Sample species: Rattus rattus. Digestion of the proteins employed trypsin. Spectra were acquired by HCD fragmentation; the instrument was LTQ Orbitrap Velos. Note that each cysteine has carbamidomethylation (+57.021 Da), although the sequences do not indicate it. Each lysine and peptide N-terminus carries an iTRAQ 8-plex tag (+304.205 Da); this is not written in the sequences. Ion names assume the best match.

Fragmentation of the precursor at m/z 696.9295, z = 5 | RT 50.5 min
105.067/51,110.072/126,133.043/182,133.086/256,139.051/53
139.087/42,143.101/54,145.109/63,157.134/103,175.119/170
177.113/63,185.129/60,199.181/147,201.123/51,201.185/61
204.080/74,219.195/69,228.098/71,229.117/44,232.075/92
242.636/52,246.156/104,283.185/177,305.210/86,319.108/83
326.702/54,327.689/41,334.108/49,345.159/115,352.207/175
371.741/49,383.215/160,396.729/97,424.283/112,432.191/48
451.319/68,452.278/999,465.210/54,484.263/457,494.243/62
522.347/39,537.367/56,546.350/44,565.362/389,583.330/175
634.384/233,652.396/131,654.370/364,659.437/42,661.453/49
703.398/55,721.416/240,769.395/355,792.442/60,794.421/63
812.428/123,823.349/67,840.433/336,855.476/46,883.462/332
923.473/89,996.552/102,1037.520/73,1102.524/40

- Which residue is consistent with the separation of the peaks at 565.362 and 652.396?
  Measured gap 87.034 versus residue mass 87.032: a match to serine (S).

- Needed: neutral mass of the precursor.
  Neutral mass: 3479.611 Da; formula: (m/z − 1.00728) × 5.

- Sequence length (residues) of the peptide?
  Residue count: 29.

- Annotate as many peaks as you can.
  110.072 is imm(H), 133.043 is imm(C(cam)), 157.134 is AL-CO internal, 175.119 is y1, 185.129 is AL internal, 201.123 is LS internal, 204.080 is CA-CO internal, 229.117 is ID internal, 232.075 is CA internal, 242.636 is y4^2, 246.156 is y2, 305.210 is whole tag, 319.108 is SCA internal, 327.689 is y6^2, 334.108 is EGM[+15.9949] internal, 345.159 is CAL internal, 383.215 is y3, 424.283 is a1, 432.191 is LSCA internal, 452.278 is b1, 465.210 is PTHE internal, 484.263 is y4, 494.243 is y9^2, 537.367 is a2, 565.362 is b2, 583.330 is y5, 634.384 is b3-H2O, 652.396 is b3, 654.370 is y6, 769.395 is y7, 794.421 is b4-H2O, 812.428 is b4, 840.433 is y8, 855.476 is a5, 883.462 is b5, 923.473 is y9-CH4SO, 996.552 is b6, 1037.520 is y10-CH4SO

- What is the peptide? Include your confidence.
  FLSCALIDPTHEGTAEGM[+15.9949]ENM[+15.9949]ADAVTHAR, 99%